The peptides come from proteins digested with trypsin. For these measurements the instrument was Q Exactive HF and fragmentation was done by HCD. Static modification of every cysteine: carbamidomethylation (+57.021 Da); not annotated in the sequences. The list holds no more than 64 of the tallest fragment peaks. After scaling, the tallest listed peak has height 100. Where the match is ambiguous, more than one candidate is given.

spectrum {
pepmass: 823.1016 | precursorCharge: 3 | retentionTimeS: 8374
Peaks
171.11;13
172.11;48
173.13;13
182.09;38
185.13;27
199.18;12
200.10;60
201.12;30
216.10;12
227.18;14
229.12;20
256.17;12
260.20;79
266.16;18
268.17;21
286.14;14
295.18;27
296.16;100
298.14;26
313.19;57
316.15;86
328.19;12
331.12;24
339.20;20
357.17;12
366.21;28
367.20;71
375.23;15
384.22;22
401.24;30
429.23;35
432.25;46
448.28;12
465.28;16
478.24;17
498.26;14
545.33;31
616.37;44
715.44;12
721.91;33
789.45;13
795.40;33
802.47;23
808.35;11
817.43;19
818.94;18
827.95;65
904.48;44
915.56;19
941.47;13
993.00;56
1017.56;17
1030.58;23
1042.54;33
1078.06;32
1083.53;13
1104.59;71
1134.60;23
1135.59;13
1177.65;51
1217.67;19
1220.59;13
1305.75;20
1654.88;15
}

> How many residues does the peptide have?
23 residues long.

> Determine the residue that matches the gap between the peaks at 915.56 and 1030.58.
Difference 115.02, in line with aspartate (D) (residue mass 115.03).

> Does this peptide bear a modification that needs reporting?
No, none to report.

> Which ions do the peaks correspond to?
260.20	y2+ +LK
375.23	y3+ +D
432.25	y4+ +G
545.33	y5+ +L
616.37	y6+ +A
715.44	y7+ +V
802.47	y8+ +S
915.56	y9+ +L
1030.58	y10+ +D
1177.65	y11+ +F
1305.75	y12+ +K
721.91	y13++ +H
1654.88	y15+ +PD
827.95	y15++
993.00	y18++ +SQD
1042.54	y19++ +V
1078.06	y20++ +A
1134.60	y21++ +L
200.10	b2+ +QA
313.19	b3+ +L
384.22	b4+ +A
818.94	y15-H2O++
182.09	b2-H2O+
295.18	b3-H2O+
296.16	b3-NH3+
366.21	b4-H2O+
367.20	b4-NH3+
465.28	b5-H2O+
795.40	b8-H2O+
172.11	a2+
817.43	parent-NH3+++
171.11	internal AV
173.13	internal LS-CO
185.13	internal AL
201.12	internal LS
216.10	internal SQ
229.12	internal DL
256.17	internal ALA
266.16	internal HK
286.14	internal LGD
298.14	internal DLS-H2O
316.15	internal DLS
331.12	internal SQD
357.17	internal ALGD
478.24	internal PDHK

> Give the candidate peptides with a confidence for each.
QALAVSQDPDHKFDLSVALGDLK
Confidence: firm, 99%

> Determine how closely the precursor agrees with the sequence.
The theoretical value, m/z 823.0991, yields a relative error of +3.0 ppm.

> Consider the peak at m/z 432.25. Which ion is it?
What appears at m/z 432.25 is y4+, namely the last 4 residues (GDLK), charge 1+.

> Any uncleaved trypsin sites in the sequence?
The count is 1, after K12.